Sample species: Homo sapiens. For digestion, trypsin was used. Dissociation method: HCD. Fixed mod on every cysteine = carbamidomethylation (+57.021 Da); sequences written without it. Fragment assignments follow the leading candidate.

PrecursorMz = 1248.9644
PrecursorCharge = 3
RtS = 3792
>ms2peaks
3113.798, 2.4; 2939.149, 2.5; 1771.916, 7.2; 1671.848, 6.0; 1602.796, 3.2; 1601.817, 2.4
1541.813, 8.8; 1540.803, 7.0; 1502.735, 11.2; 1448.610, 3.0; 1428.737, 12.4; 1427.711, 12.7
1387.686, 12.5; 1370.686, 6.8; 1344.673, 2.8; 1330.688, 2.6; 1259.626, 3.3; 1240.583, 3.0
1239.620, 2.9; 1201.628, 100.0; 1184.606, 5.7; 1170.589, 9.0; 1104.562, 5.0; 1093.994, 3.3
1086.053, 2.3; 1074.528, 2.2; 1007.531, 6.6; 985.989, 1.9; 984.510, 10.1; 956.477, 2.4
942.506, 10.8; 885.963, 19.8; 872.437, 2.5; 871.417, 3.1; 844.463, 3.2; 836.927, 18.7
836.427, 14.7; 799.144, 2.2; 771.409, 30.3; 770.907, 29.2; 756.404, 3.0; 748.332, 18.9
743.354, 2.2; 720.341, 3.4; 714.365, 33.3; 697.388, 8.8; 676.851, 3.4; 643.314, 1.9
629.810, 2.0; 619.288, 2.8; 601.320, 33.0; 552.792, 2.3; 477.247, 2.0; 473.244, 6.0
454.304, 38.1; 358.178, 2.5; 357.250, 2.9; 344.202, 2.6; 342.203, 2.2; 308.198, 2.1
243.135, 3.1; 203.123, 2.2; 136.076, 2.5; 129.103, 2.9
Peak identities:
357.25	y3 +PLK
454.30	y4 +P
697.39	y6 +NE
844.46	y7 +F
1007.53	y8 +Y
1104.56	y9 +P
552.79	y9^2+
1201.63	y10 +P
601.32	y10^2+
1330.69	y11 +E
1387.69	y12 +G
1502.74	y13 +D
756.40	b7
871.42	b8 +D
984.51	b9 +I
1170.59	b10 +W
1370.69	b12 +SL
1427.71	b13 +G
1540.80	b14 +I
1671.85	b15 +M
129.10	y1-18
1184.61	y10-17
743.35	y13-17^2+
1428.74	y25-18^2+
1239.62	b11-18
243.14	internal IE
308.20	internal PPL
342.20	internal VIE
344.20	internal IMV
358.18	internal PPY
473.24	internal MVIE
619.29	internal PPYFN
643.31	internal PYGPEV
748.33	internal PPYFNE
136.08	immonium Y
1541.81	b14 isotope
Match: LPYGPEVDIWSLGIMVIEMVDGEPPYFNEPPLK
ID confidence: 0.95
Modifications: none; Monoisotopic mass: 3743.8507 Da; Species: Homo sapiens; Observed mass: 3743.871 Da